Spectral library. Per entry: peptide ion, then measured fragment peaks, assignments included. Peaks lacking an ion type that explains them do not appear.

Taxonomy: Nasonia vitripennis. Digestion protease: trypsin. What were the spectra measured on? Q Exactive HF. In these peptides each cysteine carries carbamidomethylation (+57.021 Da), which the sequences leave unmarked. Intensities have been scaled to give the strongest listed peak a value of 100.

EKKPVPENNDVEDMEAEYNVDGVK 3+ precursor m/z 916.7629
240.134 22 b2-H2O
303.202 23 y3
325.222 9 KPV internal
418.230 18 y4
517.294 8 y5
564.351 34 b5-H2O
567.279 14 b10-H2O^2
570.212 20 PENND internal
576.293 15 b10^2
582.360 32 b5
625.822 8 b11^2
631.342 25 y6
669.278 9 PENNDV internal
738.850 11 b13-H2O^2
747.857 18 b13^2
794.404 49 y7
813.374 9 b14^2
877.897 11 b15^2
923.445 52 y8
994.482 100 y9
1083.956 19 y19^2
1105.513 10 y10-H2O
1123.527 52 y10
1250.624 9 b11
1254.563 29 y11
1369.592 38 y12
1480.612 8 y13-H2O
1498.642 38 y13
Confidence: 99%